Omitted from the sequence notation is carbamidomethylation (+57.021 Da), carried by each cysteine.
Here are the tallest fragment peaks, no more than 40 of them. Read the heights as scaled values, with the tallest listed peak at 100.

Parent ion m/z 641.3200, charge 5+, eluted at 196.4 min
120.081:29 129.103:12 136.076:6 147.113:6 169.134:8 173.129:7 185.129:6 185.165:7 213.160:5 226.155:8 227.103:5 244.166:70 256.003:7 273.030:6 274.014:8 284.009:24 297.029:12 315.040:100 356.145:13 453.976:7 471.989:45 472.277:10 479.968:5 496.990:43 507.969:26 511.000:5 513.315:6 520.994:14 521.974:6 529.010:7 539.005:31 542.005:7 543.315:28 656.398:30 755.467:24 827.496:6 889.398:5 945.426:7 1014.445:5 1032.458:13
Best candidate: RKLDDDSDSPSFFEEKPEEPVVLALDPK (90%)
Modifications: none
Elemental formula: C142H220N34O50
Monoisotopic mass: 3201.5718 Da
Precursor error: -2.5 ppm
Matched intensity: 39%
Bonds covered: 9 of 27
Protein's organism: Homo sapiens
Observed mass: 3201.564 Da
Assignments: 244.166 y2; 656.398 y6; 120.081 imm(F); 543.315 y5; 755.467 y7; 356.145 int. PEE; 1032.458 b9; 129.103 y1-H2O; 472.277 y4; 226.155 y2-H2O; 945.426 b8; 147.113 y1; 513.315 b4; 1014.445 b9-H2O

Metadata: Species sampled: Homo sapiens. Protease: trypsin. The method of fragmentation was HCD.